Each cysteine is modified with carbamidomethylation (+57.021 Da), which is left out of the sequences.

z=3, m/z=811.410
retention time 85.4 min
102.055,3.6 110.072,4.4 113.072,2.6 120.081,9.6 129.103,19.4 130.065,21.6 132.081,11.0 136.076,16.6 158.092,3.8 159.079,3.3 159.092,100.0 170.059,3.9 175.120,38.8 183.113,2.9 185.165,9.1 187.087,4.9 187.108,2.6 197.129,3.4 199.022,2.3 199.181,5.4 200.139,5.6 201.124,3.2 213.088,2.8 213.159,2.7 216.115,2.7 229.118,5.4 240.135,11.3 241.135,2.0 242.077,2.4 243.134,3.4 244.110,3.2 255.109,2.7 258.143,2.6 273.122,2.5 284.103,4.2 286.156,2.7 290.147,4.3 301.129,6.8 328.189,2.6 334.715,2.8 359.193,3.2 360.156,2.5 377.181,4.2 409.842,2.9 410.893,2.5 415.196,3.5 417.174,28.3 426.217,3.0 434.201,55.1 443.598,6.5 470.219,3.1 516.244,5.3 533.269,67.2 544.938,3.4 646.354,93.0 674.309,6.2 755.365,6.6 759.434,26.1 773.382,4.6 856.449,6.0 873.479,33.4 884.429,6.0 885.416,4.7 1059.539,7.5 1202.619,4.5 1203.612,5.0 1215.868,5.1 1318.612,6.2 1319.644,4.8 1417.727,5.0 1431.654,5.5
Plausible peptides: {"EKTEWVELVDSGWNILVGSDR": 0.99}
Modified residues: none
Formula: C108H166N28O36
Calculated mass: 2431.2020 Da
Explained intensity: 75%
Bonds covered: 14 of 20
Protein: UDP-N-acetylglucosamine 2-epimerase (Non-hydrolyzing) (FUT82_08550, A0A0B7GTV6)
Protein positions: 302-322
Peak assignments: 102.055 = a1, 158.092 = y1-NH3, 159.092 = immonium W, 175.120 = y1, 185.165 = int LV-CO, 201.124 = int VE-CO, 213.159 = int LV, 216.115 = int GW-CO, 229.118 = int VE, 240.135 = b2-H2O, 243.134 = int EL, 244.110 = int GW, 258.143 = b2, 273.122 = y2-NH3, 286.156 = int WV, 290.147 = y2, 301.129 = int WN, 328.189 = int LVD, 359.193 = b3, 360.156 = y3-NH3, 377.181 = y3, 415.196 = int EWV, 417.174 = y4-NH3, 434.201 = y4, 470.219 = b4-H2O, 516.244 = y5-NH3, 533.269 = y5, 646.354 = y6, 674.309 = b5, 755.365 = b6-H2O, 759.434 = y7, 773.382 = b6, 856.449 = y8-NH3, 873.479 = y8, 884.429 = b7-H2O, 1203.612 = y11, 1417.727 = y13

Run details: Conditions of this sample: material: cell pellet. The digesting enzyme was trypsin. The spectra were recorded on Q Exactive.